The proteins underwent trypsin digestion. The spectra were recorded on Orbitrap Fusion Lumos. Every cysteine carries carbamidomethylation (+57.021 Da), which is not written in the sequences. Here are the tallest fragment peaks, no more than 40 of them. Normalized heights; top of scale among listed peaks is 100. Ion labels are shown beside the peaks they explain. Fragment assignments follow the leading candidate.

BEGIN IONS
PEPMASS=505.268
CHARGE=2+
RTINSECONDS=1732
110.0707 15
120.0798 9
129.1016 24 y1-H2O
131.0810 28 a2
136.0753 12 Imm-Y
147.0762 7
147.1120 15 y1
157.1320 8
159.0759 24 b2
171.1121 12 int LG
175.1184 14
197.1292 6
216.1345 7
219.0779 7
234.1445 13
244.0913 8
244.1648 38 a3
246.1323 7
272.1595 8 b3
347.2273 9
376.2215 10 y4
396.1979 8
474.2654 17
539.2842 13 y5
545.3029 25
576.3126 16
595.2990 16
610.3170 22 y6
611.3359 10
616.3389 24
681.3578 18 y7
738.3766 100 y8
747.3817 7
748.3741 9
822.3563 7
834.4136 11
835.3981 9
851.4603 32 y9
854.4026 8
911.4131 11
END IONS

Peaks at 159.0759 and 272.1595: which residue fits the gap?
A residue mass of 113.0841, that of leucine or isoleucine (L/I), matches the observed gap of 113.0836.

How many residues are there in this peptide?
It contains 11 residues.

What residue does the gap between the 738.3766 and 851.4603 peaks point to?
They sit 113.0837 apart, and that matches leucine or isoleucine (L/I) (residue mass 113.0841).

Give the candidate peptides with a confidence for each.
#1 SALGAAYGTAK (confidence 99%)